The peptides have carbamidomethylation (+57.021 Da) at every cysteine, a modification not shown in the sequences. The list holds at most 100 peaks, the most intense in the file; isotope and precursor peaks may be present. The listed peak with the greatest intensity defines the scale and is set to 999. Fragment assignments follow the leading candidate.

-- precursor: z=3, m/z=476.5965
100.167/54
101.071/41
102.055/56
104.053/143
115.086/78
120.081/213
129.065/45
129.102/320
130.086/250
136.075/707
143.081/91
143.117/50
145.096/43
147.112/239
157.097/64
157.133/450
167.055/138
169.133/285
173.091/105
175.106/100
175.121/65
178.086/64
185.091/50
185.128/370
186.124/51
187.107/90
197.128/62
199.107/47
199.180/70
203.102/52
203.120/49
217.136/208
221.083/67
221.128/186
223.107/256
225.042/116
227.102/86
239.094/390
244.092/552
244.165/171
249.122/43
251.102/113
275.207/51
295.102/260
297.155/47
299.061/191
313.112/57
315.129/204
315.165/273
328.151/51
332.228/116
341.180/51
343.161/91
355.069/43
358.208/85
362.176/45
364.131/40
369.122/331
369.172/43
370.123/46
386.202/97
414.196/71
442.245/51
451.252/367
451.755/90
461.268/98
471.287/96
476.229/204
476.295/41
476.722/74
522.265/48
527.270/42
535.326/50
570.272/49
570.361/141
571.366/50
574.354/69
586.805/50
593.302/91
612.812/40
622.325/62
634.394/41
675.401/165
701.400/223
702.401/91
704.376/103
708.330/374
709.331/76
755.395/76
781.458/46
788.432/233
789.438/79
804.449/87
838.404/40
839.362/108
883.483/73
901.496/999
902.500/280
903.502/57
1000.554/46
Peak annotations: y1 +K 147.112, y2 +K 275.207, y3 +G 332.228, y4 +E 461.268, y5 +I 574.354, y6 +T 675.401, y7 +E 804.449, y8 +P 901.496, y8++ 451.252, y11++ +GDV 586.805, y12++ +A 622.325, b2 +IA 185.128, y1-H2O 129.102, y1-NH3 130.086, y8-H2O 883.483, y8-H2O++ 442.245, a2 157.133, internal AGD 244.092, internal EGK-H2O 297.155, internal AAGD 315.129, internal EGK 315.165, internal PET 328.151, internal AGDV 343.161, internal PETIE 570.272, immonium E 102.055, y8++ iso1 451.755, y8 iso1 902.500, y8 iso2 903.502
Ranked matches: {"IAAGDVPETIEGKK": "99%"}
Modified residues: none
Chemical formula: C62H106N16O22
Calculated monoisotopic mass: 1426.7668 Da
Precursor mass error: +0.6 ppm
Share of listed intensity explained: 41%
Bonds covered: 10 of 13
Measured neutral mass: 1426.768 Da

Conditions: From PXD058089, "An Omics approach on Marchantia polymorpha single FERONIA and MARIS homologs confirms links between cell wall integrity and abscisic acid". The sample material stems from Marchantia polymorpha. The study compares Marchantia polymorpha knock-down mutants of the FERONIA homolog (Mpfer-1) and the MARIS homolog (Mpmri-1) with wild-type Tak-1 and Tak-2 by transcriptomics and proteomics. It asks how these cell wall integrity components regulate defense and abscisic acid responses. Peptides were produced with trypsin as the protease. Setup: Q Exactive Plus, HCD.